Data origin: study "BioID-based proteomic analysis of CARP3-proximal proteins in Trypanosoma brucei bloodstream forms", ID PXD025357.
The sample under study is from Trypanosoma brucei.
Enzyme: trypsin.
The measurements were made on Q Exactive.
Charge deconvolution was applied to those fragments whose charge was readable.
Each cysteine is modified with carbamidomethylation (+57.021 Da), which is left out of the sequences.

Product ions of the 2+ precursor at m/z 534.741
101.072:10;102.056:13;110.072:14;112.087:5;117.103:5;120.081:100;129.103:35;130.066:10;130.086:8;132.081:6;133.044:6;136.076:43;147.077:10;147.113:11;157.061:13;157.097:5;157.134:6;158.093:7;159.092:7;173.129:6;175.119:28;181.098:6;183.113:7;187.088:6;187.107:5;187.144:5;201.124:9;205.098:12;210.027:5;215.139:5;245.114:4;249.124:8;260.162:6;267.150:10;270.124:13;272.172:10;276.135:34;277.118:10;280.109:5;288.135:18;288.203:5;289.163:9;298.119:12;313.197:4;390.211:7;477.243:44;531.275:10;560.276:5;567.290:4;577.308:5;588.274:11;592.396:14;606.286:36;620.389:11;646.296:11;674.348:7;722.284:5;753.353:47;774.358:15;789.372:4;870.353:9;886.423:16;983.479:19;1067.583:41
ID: EWFESTGGR (prob. 99%)
Chemical formula: C47H65N13O16
Monoisotopic mass: 1067.4672 Da
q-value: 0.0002
Precursor neutral mass: 1067.467 Da
Peak identities:
102.056: a_1
112.087: R-NH3 immonium
120.081: F immonium
158.093: y_1-NH3
159.092: W immonium
175.119: y_1
288.135: a_2
289.163: y_3
298.119: b_2-H2O
390.211: y_4
477.243: y_5
588.274: y_6-H2O
606.286: y_6
753.353: y_7